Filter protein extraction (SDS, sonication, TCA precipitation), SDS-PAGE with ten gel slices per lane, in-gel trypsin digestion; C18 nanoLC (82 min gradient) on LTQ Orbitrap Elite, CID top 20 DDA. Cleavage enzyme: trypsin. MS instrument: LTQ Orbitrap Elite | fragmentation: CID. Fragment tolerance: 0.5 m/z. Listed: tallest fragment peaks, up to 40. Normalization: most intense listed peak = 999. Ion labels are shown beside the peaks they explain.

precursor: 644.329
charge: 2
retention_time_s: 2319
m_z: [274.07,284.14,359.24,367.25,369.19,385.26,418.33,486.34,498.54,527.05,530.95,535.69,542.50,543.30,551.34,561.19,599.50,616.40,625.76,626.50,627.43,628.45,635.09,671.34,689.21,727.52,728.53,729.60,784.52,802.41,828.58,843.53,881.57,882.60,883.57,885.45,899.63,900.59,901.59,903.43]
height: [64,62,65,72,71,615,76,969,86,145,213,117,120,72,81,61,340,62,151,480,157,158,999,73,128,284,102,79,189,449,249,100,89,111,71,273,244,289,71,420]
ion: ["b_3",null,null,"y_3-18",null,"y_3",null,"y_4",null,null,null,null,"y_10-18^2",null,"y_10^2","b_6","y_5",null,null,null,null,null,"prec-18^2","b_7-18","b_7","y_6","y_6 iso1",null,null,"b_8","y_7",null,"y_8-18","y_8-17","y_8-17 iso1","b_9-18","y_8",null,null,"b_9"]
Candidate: ADSDATQITPLR, secure, 99%
Molecular formula: C53H90N16O21 | Explained intensity: 69% | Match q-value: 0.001 | Stretches of unproven order: A1-D2, P10-R12